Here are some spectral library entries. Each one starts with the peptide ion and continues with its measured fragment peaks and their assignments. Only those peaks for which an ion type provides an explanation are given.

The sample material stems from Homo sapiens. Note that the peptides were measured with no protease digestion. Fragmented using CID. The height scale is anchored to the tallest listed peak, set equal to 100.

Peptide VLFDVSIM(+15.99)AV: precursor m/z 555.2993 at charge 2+
m/z 189.1236 (3) (y2)
m/z 336.1586 (10) (y3)
m/z 360.2290 (1) (b3)
m/z 419.1969 (1) (int(SIM(+15.99)A))
m/z 449.2421 (9) (y4)
m/z 475.2544 (5) (b4)
m/z 518.2678 (1) (y5-H2O)
m/z 536.2747 (100) (y5)
m/z 574.3231 (97) (b5)
m/z 635.3392 (5) (y6)
m/z 661.3536 (9) (b6)
m/z 750.3690 (4) (y7)
m/z 756.4295 (3) (b7-H2O)
m/z 774.4395 (7) (b7)
m/z 897.4422 (1) (y8)
m/z 921.4738 (8) (b8)
m/z 992.5111 (12) (b9)
Assignment confidence: 99%

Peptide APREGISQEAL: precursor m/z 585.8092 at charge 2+
m/z 203.1389 (3) (y2)
m/z 216.0979 (1) (int(SQ))
m/z 254.1617 (4) (int(PR))
m/z 314.1722 (2) (y3-H2O)
m/z 325.1973 (5) (b3)
m/z 329.1455 (2) (int(QEA))
m/z 345.1404 (3) (int(SQE))
m/z 416.1770 (9) (int(SQEA))
m/z 420.2216 (2) (b8++)
m/z 454.2396 (3) (b4)
m/z 460.2424 (3) (y4)
m/z 475.7377 (8) (b9-H2O++)
m/z 484.7431 (33) (b9++)
m/z 511.2573 (18) (b5)
m/z 520.2617 (100) (b10++)
m/z 529.2657 (5) (y5-H2O)
m/z 541.2868 (2) (y10-H2O++)
m/z 547.2728 (9) (y5)
m/z 550.2914 (4) (y10++)
m/z 553.3080 (1) (int(PREGI))
m/z 624.3458 (30) (b6)
m/z 640.3416 (2) (int(PREGIS))
m/z 711.3781 (9) (b7)
m/z 839.4370 (20) (b8)
m/z 846.4160 (3) (y8)
m/z 968.4776 (17) (b9)
m/z 1002.5202 (1) (y9)
m/z 1039.5155 (4) (b10)
Assignment confidence: 99%

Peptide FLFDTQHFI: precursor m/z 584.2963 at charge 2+
m/z 233.1646 (34) (a2)
m/z 261.1595 (25) (b2)
m/z 279.1701 (1) (y2)
m/z 408.2282 (5) (b3)
m/z 416.2288 (4) (y3)
m/z 445.2125 (7) (b7++)
m/z 454.2188 (6) (y7++)
m/z 518.7454 (10) (b8++)
m/z 523.2560 (7) (b4)
m/z 527.2626 (1) (y4-NH3)
m/z 544.2855 (8) (y4)
m/z 645.3348 (12) (y5)
m/z 760.3625 (24) (y6)
m/z 889.4208 (13) (b7)
m/z 907.4307 (100) (y7)
Assignment confidence: 99%

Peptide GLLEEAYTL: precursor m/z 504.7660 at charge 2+
m/z 215.1391 (11) (y2-H2O)
m/z 233.1492 (46) (y2)
m/z 265.1181 (6) (int(YT))
m/z 284.1970 (7) (b3)
m/z 396.2122 (85) (y3)
m/z 413.2390 (86) (b4)
m/z 449.2404 (15) (y4-H2O)
m/z 467.2492 (42) (y4)
m/z 542.2819 (60) (b5)
m/z 578.2823 (7) (y5-H2O)
m/z 596.2919 (96) (y5)
m/z 613.3187 (100) (b6)
m/z 707.3235 (14) (y6-H2O)
m/z 725.3335 (11) (y6)
m/z 776.3802 (89) (b7)
m/z 820.4070 (20) (y7-H2O)
m/z 877.4268 (38) (b8)
Assignment confidence: 99%

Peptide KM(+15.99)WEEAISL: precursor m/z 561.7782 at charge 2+
m/z 201.1233 (3) (y2-H2O)
m/z 219.1340 (30) (y2)
m/z 332.2177 (3) (y3)
m/z 403.2552 (2) (y4)
m/z 452.7146 (9) (b7++)
m/z 487.2242 (5) (b8-H2O++)
m/z 496.2310 (34) (b8++)
m/z 532.2952 (3) (y5)
m/z 591.2591 (2) (b4)
m/z 720.3035 (5) (b5)
m/z 791.3396 (10) (b6)
m/z 847.4187 (1) (y7)
m/z 904.4233 (100) (b7)
m/z 973.4451 (5) (b8-H2O)
m/z 991.4572 (9) (b8)
Assignment confidence: 98%

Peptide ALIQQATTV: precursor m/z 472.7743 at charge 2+
m/z 157.1332 (12) (a2)
m/z 185.1279 (10) (b2)
m/z 219.1337 (54) (y2)
m/z 298.2116 (14) (b3)
m/z 320.1807 (47) (y3)
m/z 373.2065 (9) (y4-H2O)
m/z 391.2178 (57) (y4)
m/z 426.2701 (34) (b4)
m/z 519.2761 (37) (y5)
m/z 554.3279 (89) (b5)
m/z 625.3660 (100) (b6)
m/z 647.3363 (27) (y6)
m/z 726.4130 (90) (b7)
m/z 827.4610 (61) (b8)
Assignment confidence: 99%